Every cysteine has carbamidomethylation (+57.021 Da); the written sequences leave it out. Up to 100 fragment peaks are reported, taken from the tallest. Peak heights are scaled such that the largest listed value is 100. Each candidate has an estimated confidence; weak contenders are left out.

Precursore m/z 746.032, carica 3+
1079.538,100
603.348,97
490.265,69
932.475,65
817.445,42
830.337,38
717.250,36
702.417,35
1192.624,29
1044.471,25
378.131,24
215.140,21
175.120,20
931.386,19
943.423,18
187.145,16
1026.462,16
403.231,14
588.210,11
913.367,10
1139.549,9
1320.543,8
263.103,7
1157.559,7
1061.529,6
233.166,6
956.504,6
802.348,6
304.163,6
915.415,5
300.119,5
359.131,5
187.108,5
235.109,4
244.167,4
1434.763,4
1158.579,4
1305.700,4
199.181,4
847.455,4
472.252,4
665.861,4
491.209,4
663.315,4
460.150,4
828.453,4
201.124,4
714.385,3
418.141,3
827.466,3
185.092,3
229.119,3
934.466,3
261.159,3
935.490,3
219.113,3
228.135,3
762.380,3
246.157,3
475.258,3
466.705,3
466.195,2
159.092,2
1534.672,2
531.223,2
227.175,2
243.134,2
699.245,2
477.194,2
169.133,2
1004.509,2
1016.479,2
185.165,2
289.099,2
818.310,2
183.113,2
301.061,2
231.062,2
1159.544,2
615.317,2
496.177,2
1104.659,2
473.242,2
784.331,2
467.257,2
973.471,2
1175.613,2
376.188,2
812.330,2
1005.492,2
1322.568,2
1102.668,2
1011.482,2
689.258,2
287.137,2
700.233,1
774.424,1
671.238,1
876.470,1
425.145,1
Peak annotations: y1+ at 175.12; int. LS-H2O at 183.11; int. PS at 185.09; int. SV at 187.11; a2+ at 187.15; int. LL-CO at 199.18; int. LS at 201.12; b2+ at 215.14; int. LL at 227.18; int. VE at 229.12; int. DD at 231.06; int. LF-CO at 233.17; int. FD-CO at 235.11; int. EL at 243.13; int. LF at 261.16; int. FD at 263.10; y2-NH3+ at 287.14; int. CQ at 289.10; int. PSN[Deamidated] at 300.12; y2+ at 304.16; int. LFD at 376.19; int. FDD at 378.13; y3+ at 403.23; int. CQE at 418.14; int. PSN[Deamidated]C at 460.15; y4-H2O+ at 472.25; y4-NH3+ at 473.24; y4+ at 490.27; int. CQEL at 531.22; int. PSN[Deamidated]CQ at 588.21; y5+ at 603.35; y6+ at 702.42; int. PSN[Deamidated]CQE at 717.25; b7-H2O+ at 784.33; b7+ at 802.35; y7+ at 817.45; b8-H2O+ at 913.37; b8+ at 931.39; y8+ at 932.48; y17++ at 1011.48; a9+ at 1016.48; b9-H2O+ at 1026.46; b9+ at 1044.47; y9-H2O+ at 1061.53; y9+ at 1079.54; b10-H2O+ at 1139.55; b10+ at 1157.56; y10+ at 1192.62; y11+ at 1305.70; y12+ at 1434.76; b13+ at 1534.67
Putative peptide: LTPSN[Deamidated]CQELLFDDVLSVER (0.80) / LTPSNCQ[Deamidated]ELLFDDVLSVER (0.15)
Same sequence; the site is what is uncertain.
Precursor neutral mass: 2235.074 Da

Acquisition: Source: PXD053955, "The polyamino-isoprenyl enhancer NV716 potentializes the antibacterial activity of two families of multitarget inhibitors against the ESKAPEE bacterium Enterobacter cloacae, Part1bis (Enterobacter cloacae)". The biological source of the sample is Enterobacter cloacae. Recorded for this sample: strain: ATCC 23355; material: cell lysate; extract: streptavidin enrichment of click-labelled proteins. The protease here was trypsin. Note that the instrument was Q Exactive Plus. Multiply charged fragments may be listed at their singly charged m/z, since the data were charge-deconvoluted.